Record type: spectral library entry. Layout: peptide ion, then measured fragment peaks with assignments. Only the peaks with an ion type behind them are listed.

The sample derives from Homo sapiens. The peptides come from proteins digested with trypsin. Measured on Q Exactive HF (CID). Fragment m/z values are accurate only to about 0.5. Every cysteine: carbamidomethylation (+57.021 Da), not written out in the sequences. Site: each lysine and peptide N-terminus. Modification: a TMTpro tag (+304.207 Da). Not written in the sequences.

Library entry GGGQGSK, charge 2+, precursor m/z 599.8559
362.23 ... 170 [b1]
419.26 ... 132 [b2]
451.33 ... 270 [y1]
476.27 ... 126 [b3]
538.46 ... 214 [y2]
591.09 ... 999 [p-H2O(2+)]
595.38 ... 104 [y3]
661.37 ... 95 [b5]
748.34 ... 221 [b6]
780.45 ... 122 [y5]
837.46 ... 244 [y6]
Probability: 0.99

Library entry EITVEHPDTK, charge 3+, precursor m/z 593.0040
382.67 ... 142 [y4(2+)]
442.34 ... 133 [y5-H2O(2+)]
451.33 ... 378 [y1]
507.43 ... 697 [b6(2+)]
552.33 ... 340 [y2]
613.51 ... 149 [b8(2+)]
667.40 ... 123 [y3]
747.46 ... 150 [b4]
764.44 ... 999 [y4]
765.47 ... 282 [y4 isotope]
876.47 ... 607 [b5]
877.49 ... 153 [b5 isotope]
1013.55 ... 181 [b6]
Probability: 0.99

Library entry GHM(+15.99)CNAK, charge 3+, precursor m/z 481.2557
398.85 ... 181 [y4(2+)]
403.80 ... 211 [b4(2+)]
451.30 ... 554 [y1]
452.30 ... 177 [y1 isotope]
472.39 ... 884 [y5(2+)]
475.40 ... 999 [p-H2O(3+)]
496.18 ... 203 [b6(2+)]
499.28 ... 417 [b2]
522.32 ... 240 [y2]
618.37 ... 671 [a3 or y3-H2O]
636.37 ... 168 [y3]
796.39 ... 150 [y4]
Probability: 0.98

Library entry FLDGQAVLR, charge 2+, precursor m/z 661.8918
452.23 ... 219 [b1]
643.36 ... 999 [y6]
644.31 ... 274 [y6 isotope]
653.01 ... 394 [p-H2O(2+)]
680.39 ... 711 [b3]
681.44 ... 94 [b3 isotope]
758.36 ... 76 [y7]
871.49 ... 225 [y8]
936.44 ... 95 [b6]
1035.56 ... 121 [b7]
1148.67 ... 85 [b8]
Probability: 0.99